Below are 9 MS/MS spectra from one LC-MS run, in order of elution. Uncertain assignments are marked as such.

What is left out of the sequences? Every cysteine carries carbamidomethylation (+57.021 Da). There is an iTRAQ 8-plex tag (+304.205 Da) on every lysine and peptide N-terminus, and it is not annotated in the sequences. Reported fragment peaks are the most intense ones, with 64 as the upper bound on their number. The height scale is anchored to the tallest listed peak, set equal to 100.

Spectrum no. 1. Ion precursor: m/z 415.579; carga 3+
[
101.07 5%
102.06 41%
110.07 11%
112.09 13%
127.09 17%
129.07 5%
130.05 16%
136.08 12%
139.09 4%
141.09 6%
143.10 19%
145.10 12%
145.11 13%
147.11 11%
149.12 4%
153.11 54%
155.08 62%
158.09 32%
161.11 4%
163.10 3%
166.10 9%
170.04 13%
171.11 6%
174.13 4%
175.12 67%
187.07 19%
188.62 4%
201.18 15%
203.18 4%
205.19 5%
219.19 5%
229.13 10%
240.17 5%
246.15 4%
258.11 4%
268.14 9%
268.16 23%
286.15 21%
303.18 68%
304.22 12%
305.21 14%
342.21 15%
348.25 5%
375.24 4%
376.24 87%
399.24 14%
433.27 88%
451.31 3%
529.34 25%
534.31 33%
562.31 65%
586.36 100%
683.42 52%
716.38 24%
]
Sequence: AGEPGLLGAR (prob. 0.98)
Cleavages seen: 8 of 9
Protein's organism: Ctenopharyngodon idella
Measured neutral mass: 1243.715 Da
Peak labels:
[
101.07 5% <internal GA-CO>
102.06 41% <immonium E>
110.07 11% <unknown>
112.09 13% <immonium R-NH3>
127.09 17% <internal PG-CO>
129.07 5% <internal GA>
130.05 16% <unknown>
136.08 12% <unknown>
139.09 4% <unknown>
141.09 6% <unknown>
143.10 19% <unknown>
145.10 12% <unknown>
145.11 13% <unknown>
147.11 11% <unknown>
149.12 4% <unknown>
153.11 54% <unknown>
155.08 62% <internal PG>
158.09 32% <y1-NH3>
161.11 4% <unknown>
163.10 3% <unknown>
166.10 9% <unknown>
170.04 13% <unknown>
171.11 6% <internal GL>
174.13 4% <unknown>
175.12 67% <y1>
187.07 19% <internal GE>
188.62 4% <unknown>
201.18 15% <unknown>
203.18 4% <unknown>
205.19 5% <unknown>
219.19 5% <unknown>
229.13 10% <y2-NH3>
240.17 5% <unknown>
246.15 4% <y2>
258.11 4% <unknown>
268.14 9% <unknown>
268.16 23% <internal PGL>
286.15 21% <y3-NH3>
303.18 68% <y3>
304.22 12% <unknown>
305.21 14% <unknown>
342.21 15% <y7(2+)>
348.25 5% <a1>
375.24 4% <unknown>
376.24 87% <b1>
399.24 14% <y4-NH3>
433.27 88% <b2>
451.31 3% <unknown>
529.34 25% <y5>
534.31 33% <a3>
562.31 65% <b3>
586.36 100% <y6>
683.42 52% <y7>
716.38 24% <b5>
]

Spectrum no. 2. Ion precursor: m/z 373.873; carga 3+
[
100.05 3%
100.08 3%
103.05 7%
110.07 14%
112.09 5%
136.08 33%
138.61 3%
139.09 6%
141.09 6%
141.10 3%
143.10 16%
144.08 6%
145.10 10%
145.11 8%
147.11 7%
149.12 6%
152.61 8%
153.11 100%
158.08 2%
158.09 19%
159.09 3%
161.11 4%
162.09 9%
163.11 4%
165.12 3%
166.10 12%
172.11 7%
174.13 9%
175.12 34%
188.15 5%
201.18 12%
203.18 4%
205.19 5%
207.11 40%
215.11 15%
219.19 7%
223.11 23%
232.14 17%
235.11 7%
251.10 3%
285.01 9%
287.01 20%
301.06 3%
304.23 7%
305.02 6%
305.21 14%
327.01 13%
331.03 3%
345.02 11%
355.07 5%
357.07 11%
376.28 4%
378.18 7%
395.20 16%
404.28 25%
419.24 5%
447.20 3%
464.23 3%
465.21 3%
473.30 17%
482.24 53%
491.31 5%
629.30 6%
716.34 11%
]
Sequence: VSFSYGR (prob. 0.98)
Cleavages seen: 6 of 6
Protein's organism: Ctenopharyngodon idella
Measured neutral mass: 1118.597 Da
Peak labels:
[
100.05 3% <unknown>
100.08 3% <unknown>
103.05 7% <unknown>
110.07 14% <unknown>
112.09 5% <immonium R-NH3>
136.08 33% <immonium Y>
138.61 3% <unknown>
139.09 6% <unknown>
141.09 6% <unknown>
141.10 3% <unknown>
143.10 16% <unknown>
144.08 6% <unknown>
145.10 10% <unknown>
145.11 8% <unknown>
147.11 7% <unknown>
149.12 6% <unknown>
152.61 8% <unknown>
153.11 100% <unknown>
158.08 2% <unknown>
158.09 19% <y1-NH3>
159.09 3% <unknown>
161.11 4% <unknown>
162.09 9% <unknown>
163.11 4% <unknown>
165.12 3% <unknown>
166.10 12% <unknown>
172.11 7% <unknown>
174.13 9% <unknown>
175.12 34% <y1>
188.15 5% <unknown>
201.18 12% <unknown>
203.18 4% <unknown>
205.19 5% <unknown>
207.11 40% <unknown>
215.11 15% <y2-NH3>
219.19 7% <unknown>
223.11 23% <unknown>
232.14 17% <y2>
235.11 7% <unknown>
251.10 3% <unknown>
285.01 9% <unknown>
287.01 20% <unknown>
301.06 3% <unknown>
304.23 7% <unknown>
305.02 6% <unknown>
305.21 14% <unknown>
327.01 13% <unknown>
331.03 3% <unknown>
345.02 11% <unknown>
355.07 5% <unknown>
357.07 11% <unknown>
376.28 4% <a1>
378.18 7% <y3-NH3>
395.20 16% <y3>
404.28 25% <b1>
419.24 5% <unknown>
447.20 3% <unknown>
464.23 3% <y4-H2O>
465.21 3% <y4-NH3>
473.30 17% <b2-H2O>
482.24 53% <y4>
491.31 5% <unknown>
629.30 6% <y5>
716.34 11% <y6>
]

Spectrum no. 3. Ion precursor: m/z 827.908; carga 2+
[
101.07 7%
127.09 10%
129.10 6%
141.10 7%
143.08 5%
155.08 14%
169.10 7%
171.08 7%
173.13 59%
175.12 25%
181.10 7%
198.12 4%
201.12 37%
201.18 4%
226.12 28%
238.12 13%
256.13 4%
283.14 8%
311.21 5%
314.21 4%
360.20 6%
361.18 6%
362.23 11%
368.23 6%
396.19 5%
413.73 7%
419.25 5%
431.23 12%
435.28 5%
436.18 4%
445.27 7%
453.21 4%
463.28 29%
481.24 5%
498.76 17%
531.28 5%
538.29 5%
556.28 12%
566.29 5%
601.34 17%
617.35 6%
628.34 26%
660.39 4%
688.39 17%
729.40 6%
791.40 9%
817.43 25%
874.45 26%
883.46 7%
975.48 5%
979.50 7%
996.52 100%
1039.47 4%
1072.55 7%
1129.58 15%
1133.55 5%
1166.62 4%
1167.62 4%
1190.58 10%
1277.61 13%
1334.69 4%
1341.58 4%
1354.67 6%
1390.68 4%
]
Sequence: unidentified
Measured neutral mass: 1653.801 Da

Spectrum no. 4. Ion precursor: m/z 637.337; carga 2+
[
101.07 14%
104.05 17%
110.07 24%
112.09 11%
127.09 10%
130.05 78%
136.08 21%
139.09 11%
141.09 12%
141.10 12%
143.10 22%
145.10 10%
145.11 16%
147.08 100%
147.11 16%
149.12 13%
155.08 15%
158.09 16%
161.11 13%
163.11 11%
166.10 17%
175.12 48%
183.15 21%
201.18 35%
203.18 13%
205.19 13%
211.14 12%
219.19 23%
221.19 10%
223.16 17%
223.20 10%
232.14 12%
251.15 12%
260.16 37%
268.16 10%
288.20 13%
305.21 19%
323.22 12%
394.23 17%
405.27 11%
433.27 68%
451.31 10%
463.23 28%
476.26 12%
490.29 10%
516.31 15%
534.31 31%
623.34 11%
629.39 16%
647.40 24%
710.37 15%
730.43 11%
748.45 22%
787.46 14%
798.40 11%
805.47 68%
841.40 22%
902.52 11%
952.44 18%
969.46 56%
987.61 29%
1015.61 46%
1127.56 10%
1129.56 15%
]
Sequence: QM(ox)AFMLGR (prob. 0.70)
Measured neutral mass: 1272.659 Da
Peak labels:
[
101.07 14% <immonium Q>
104.05 17% <immonium M>
110.07 24% <unknown>
112.09 11% <immonium R-NH3>
127.09 10% <unknown>
130.05 78% <unknown>
136.08 21% <unknown>
139.09 11% <unknown>
141.09 12% <unknown>
141.10 12% <unknown>
143.10 22% <unknown>
145.10 10% <unknown>
145.11 16% <unknown>
147.08 100% <unknown>
147.11 16% <unknown>
149.12 13% <unknown>
155.08 15% <unknown>
158.09 16% <y1-NH3>
161.11 13% <unknown>
163.11 11% <unknown>
166.10 17% <unknown>
175.12 48% <y1>
183.15 21% <unknown>
201.18 35% <unknown>
203.18 13% <unknown>
205.19 13% <unknown>
211.14 12% <unknown>
219.19 23% <unknown>
221.19 10% <unknown>
223.16 17% <unknown>
223.20 10% <unknown>
232.14 12% <y2>
251.15 12% <unknown>
260.16 37% <unknown>
268.16 10% <unknown>
288.20 13% <unknown>
305.21 19% <unknown>
323.22 12% <unknown>
394.23 17% <unknown>
405.27 11% <a1>
433.27 68% <b1>
451.31 10% <unknown>
463.23 28% <unknown>
476.26 12% <y4>
490.29 10% <unknown>
516.31 15% <b2-CH4SO>
534.31 31% <unknown>
623.34 11% <y5>
629.39 16% <unknown>
647.40 24% <unknown>
710.37 15% <unknown>
730.43 11% <unknown>
748.45 22% <unknown>
787.46 14% <unknown>
798.40 11% <b4>
805.47 68% <unknown>
841.40 22% <y7>
902.52 11% <unknown>
952.44 18% <unknown>
969.46 56% <unknown>
987.61 29% <unknown>
1015.61 46% <unknown>
1127.56 10% <unknown>
1129.56 15% <unknown>
]

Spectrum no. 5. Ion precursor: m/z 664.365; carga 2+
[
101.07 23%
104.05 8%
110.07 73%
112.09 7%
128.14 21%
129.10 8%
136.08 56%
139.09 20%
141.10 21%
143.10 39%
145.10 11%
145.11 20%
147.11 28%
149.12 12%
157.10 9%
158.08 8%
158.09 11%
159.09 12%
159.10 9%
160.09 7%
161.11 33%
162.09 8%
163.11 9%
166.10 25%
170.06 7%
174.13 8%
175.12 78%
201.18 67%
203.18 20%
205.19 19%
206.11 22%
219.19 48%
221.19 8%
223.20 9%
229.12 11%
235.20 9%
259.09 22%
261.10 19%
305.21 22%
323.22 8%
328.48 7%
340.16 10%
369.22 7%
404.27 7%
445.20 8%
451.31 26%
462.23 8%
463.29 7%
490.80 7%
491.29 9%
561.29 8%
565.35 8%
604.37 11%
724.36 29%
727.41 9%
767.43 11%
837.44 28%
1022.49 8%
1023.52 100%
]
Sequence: WLYVGTER (prob. 0.75)
Measured neutral mass: 1326.715 Da
Peak labels:
[
101.07 23% <unknown>
104.05 8% <unknown>
110.07 73% <unknown>
112.09 7% <immonium R-NH3>
128.14 21% <unknown>
129.10 8% <unknown>
136.08 56% <immonium Y>
139.09 20% <unknown>
141.10 21% <unknown>
143.10 39% <unknown>
145.10 11% <unknown>
145.11 20% <unknown>
147.11 28% <unknown>
149.12 12% <unknown>
157.10 9% <unknown>
158.08 8% <unknown>
158.09 11% <y1-NH3>
159.09 12% <immonium W>
159.10 9% <unknown>
160.09 7% <unknown>
161.11 33% <unknown>
162.09 8% <unknown>
163.11 9% <unknown>
166.10 25% <unknown>
170.06 7% <unknown>
174.13 8% <unknown>
175.12 78% <y1>
201.18 67% <unknown>
203.18 20% <unknown>
205.19 19% <unknown>
206.11 22% <unknown>
219.19 48% <unknown>
221.19 8% <unknown>
223.20 9% <unknown>
229.12 11% <unknown>
235.20 9% <unknown>
259.09 22% <unknown>
261.10 19% <unknown>
305.21 22% <unknown>
323.22 8% <unknown>
328.48 7% <unknown>
340.16 10% <unknown>
369.22 7% <unknown>
404.27 7% <unknown>
445.20 8% <y4-NH3>
451.31 26% <unknown>
462.23 8% <y4>
463.29 7% <a1>
490.80 7% <unknown>
491.29 9% <b1>
561.29 8% <y5>
565.35 8% <unknown>
604.37 11% <b2>
724.36 29% <y6>
727.41 9% <unknown>
767.43 11% <b3>
837.44 28% <y7>
1022.49 8% <unknown>
1023.52 100% <unknown>
]

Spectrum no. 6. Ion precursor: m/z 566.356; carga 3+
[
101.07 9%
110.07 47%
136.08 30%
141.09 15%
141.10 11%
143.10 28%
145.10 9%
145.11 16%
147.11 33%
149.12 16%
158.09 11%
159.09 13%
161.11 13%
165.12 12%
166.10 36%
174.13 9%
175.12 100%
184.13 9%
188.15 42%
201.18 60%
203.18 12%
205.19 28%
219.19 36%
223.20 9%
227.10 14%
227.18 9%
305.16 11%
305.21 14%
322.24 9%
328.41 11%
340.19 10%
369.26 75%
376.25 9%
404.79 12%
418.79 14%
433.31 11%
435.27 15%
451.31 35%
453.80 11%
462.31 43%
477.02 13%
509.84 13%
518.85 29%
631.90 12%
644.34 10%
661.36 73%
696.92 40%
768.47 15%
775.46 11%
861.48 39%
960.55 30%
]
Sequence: KVSIPELFR (prob. 0.85)
Cleavages seen: 6 of 8
Protein's organism: Ctenopharyngodon idella
Measured neutral mass: 1696.046 Da
Peak labels:
[
101.07 9% <unknown>
110.07 47% <unknown>
136.08 30% <unknown>
141.09 15% <unknown>
141.10 11% <unknown>
143.10 28% <unknown>
145.10 9% <unknown>
145.11 16% <unknown>
147.11 33% <unknown>
149.12 16% <unknown>
158.09 11% <y1-NH3>
159.09 13% <unknown>
161.11 13% <unknown>
165.12 12% <unknown>
166.10 36% <unknown>
174.13 9% <unknown>
175.12 100% <y1>
184.13 9% <unknown>
188.15 42% <unknown>
201.18 60% <unknown>
203.18 12% <unknown>
205.19 28% <unknown>
219.19 36% <unknown>
223.20 9% <unknown>
227.10 14% <internal PE>
227.18 9% <unknown>
305.16 11% <y2-NH3>
305.21 14% <cleaved tag>
322.24 9% <unknown>
328.41 11% <unknown>
340.19 10% <internal IPE>
369.26 75% <b1(2+)>
376.25 9% <unknown>
404.79 12% <unknown>
418.79 14% <b2(2+)>
433.31 11% <unknown>
435.27 15% <y3>
451.31 35% <unknown>
453.80 11% <b3-NH3(2+)>
462.31 43% <b3(2+)>
477.02 13% <unknown>
509.84 13% <b4-H2O(2+)>
518.85 29% <b4(2+)>
631.90 12% <b6(2+)>
644.34 10% <y5-NH3>
661.36 73% <y5>
696.92 40% <unknown>
768.47 15% <unknown>
775.46 11% <unknown>
861.48 39% <y7>
960.55 30% <y8>
]

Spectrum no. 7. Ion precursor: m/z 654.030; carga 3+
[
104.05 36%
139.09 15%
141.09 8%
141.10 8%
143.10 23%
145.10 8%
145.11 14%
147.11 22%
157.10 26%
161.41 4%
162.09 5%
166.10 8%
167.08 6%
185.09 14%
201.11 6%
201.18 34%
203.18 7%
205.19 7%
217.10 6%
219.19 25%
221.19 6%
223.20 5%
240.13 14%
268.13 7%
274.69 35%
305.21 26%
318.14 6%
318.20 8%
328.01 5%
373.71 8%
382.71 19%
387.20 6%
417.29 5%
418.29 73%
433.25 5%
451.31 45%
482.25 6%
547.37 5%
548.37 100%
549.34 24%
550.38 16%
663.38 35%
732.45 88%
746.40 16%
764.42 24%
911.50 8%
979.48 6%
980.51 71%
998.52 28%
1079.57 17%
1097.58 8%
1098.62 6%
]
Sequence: IMNTFSVMPSPK (prob. 0.99)
Cleavages seen: 11 of 11
Measured neutral mass: 1959.068 Da
Peak labels:
[
104.05 36% <immonium M>
139.09 15% <unknown>
141.09 8% <unknown>
141.10 8% <unknown>
143.10 23% <unknown>
145.10 8% <unknown>
145.11 14% <unknown>
147.11 22% <unknown>
157.10 26% <internal PS-CO>
161.41 4% <unknown>
162.09 5% <unknown>
166.10 8% <unknown>
167.08 6% <internal PS-H2O>
185.09 14% <internal PS>
201.11 6% <unknown>
201.18 34% <unknown>
203.18 7% <unknown>
205.19 7% <unknown>
217.10 6% <unknown>
219.19 25% <unknown>
221.19 6% <unknown>
223.20 5% <unknown>
240.13 14% <unknown>
268.13 7% <unknown>
274.69 35% <y2(2+)>
305.21 26% <cleaved tag>
318.14 6% <internal SVM>
318.20 8% <y3(2+)>
328.01 5% <unknown>
373.71 8% <unknown>
382.71 19% <unknown>
387.20 6% <unknown>
417.29 5% <unknown>
418.29 73% <b1>
433.25 5% <unknown>
451.31 45% <y1>
482.25 6% <unknown>
547.37 5% <unknown>
548.37 100% <y2>
549.34 24% <b2>
550.38 16% <unknown>
663.38 35% <b3>
732.45 88% <y4>
746.40 16% <b4-H2O>
764.42 24% <b4>
911.50 8% <b5>
979.48 6% <unknown>
980.51 71% <b6-H2O>
998.52 28% <b6>
1079.57 17% <b7-H2O>
1097.58 8% <b7>
1098.62 6% <unknown>
]

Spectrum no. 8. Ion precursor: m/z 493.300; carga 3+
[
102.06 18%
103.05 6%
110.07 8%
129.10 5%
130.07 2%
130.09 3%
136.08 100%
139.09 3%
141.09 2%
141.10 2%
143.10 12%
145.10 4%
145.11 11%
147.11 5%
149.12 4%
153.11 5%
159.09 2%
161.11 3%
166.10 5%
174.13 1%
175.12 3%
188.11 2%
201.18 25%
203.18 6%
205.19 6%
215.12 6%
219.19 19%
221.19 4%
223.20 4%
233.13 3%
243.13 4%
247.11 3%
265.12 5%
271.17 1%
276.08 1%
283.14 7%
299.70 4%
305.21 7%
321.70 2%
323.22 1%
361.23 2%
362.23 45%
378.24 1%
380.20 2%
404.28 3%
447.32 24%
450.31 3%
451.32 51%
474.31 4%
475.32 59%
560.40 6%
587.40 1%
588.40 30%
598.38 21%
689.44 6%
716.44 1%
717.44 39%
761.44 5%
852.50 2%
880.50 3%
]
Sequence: GLLEYFK (prob. 0.40); or GILEYFK (prob. 0.40)
Measured neutral mass: 1476.878 Da
Peak labels (top candidate):
[
102.06 18% <immonium E>
103.05 6% <unknown>
110.07 8% <unknown>
129.10 5% <unknown>
130.07 2% <unknown>
130.09 3% <unknown>
136.08 100% <immonium Y>
139.09 3% <unknown>
141.09 2% <unknown>
141.10 2% <unknown>
143.10 12% <unknown>
145.10 4% <unknown>
145.11 11% <unknown>
147.11 5% <unknown>
149.12 4% <unknown>
153.11 5% <unknown>
159.09 2% <unknown>
161.11 3% <unknown>
166.10 5% <unknown>
174.13 1% <unknown>
175.12 3% <unknown>
188.11 2% <unknown>
201.18 25% <unknown>
203.18 6% <unknown>
205.19 6% <unknown>
215.12 6% <unknown>
219.19 19% <unknown>
221.19 4% <unknown>
223.20 4% <unknown>
233.13 3% <unknown>
243.13 4% <internal LE>
247.11 3% <unknown>
265.12 5% <unknown>
271.17 1% <unknown>
276.08 1% <unknown>
283.14 7% <unknown>
299.70 4% <y2(2+)>
305.21 7% <cleaved tag>
321.70 2% <unknown>
323.22 1% <unknown>
361.23 2% <unknown>
362.23 45% <b1>
378.24 1% <unknown>
380.20 2% <unknown>
404.28 3% <unknown>
447.32 24% <a2>
450.31 3% <unknown>
451.32 51% <y1>
474.31 4% <unknown>
475.32 59% <b2>
560.40 6% <a3>
587.40 1% <unknown>
588.40 30% <b3>
598.38 21% <y2>
689.44 6% <a4>
716.44 1% <unknown>
717.44 39% <b4>
761.44 5% <y3>
852.50 2% <unknown>
880.50 3% <b5>
]

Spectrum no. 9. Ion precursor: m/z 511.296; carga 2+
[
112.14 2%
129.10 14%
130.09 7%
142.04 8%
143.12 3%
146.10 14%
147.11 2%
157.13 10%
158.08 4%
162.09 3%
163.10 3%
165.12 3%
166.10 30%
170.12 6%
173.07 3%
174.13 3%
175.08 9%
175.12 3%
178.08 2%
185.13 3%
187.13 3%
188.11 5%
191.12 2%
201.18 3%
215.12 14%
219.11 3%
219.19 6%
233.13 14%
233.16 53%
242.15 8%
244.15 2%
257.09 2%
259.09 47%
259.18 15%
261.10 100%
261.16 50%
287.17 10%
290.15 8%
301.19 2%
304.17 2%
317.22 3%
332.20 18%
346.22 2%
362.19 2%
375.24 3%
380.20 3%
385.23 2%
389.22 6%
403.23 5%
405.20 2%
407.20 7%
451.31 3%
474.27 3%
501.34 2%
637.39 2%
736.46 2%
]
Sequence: none found
Measured neutral mass: 1020.577 Da

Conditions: Protein digestion was performed with trypsin. The spectra were recorded on Q Exactive.